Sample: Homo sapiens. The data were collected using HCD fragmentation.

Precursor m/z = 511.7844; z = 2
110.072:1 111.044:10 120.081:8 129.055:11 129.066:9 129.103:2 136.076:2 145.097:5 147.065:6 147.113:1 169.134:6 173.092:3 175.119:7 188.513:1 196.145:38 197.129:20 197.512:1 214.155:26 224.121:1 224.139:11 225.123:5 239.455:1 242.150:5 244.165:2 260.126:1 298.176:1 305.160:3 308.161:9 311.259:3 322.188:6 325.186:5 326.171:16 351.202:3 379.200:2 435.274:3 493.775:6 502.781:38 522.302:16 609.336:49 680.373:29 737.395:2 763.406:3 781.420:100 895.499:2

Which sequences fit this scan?
  QITASSIFR: confident, 99%

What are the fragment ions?
120.081 [F immonium], 145.097 [internal TA-CO], 173.092 [internal TA], 175.119 [y1], 214.155 [a2], 224.139 [b2-H2O], 225.123 [b2-NH3], 242.150 [b2], 260.126 [internal TAS], 305.160 [y2-NH3], 322.188 [y2], 325.186 [b3-H2O], 326.171 [b3-NH3], 435.274 [y3], 502.781 [precursor-H2O^2], 522.302 [y4], 609.336 [y5], 680.373 [y6], 763.406 [y7-H2O], 781.420 [y7]